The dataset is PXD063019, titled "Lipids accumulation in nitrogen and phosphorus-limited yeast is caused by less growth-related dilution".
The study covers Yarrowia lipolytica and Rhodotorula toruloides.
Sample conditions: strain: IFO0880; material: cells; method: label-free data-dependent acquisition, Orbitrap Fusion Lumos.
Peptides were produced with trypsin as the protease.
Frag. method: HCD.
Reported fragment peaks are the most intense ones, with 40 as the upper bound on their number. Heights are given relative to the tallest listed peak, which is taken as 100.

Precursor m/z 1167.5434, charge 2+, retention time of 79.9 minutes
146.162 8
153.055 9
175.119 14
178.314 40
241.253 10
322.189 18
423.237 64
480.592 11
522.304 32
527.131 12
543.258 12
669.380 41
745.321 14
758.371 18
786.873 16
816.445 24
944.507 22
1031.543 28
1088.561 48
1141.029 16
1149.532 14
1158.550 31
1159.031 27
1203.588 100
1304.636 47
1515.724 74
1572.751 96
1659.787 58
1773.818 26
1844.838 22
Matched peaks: [(175.119, "y1"), (322.189, "y2"), (423.237, "y3"), (522.304, "y4"), (543.258, "b6-H2O"), (669.380, "y5"), (745.321, "b8-NH3"), (758.371, "y13 2+"), (786.873, "y14 2+"), (816.445, "y6"), (944.507, "y7"), (1031.543, "y8"), (1088.561, "y9"), (1158.550, "parent-H2O 2+"), (1159.031, "parent-NH3 2+"), (1203.588, "y10"), (1304.636, "y11"), (1515.724, "y13"), (1572.751, "y14"), (1659.787, "y15"), (1773.818, "y16"), (1844.838, "y17")]
Top candidate: GTLSMANSGPNTN[Deamidated]GSQFFVTFR, probability 0.99
Monoisotopic mass: 2333.0746 Da | Intensity explained: 87% | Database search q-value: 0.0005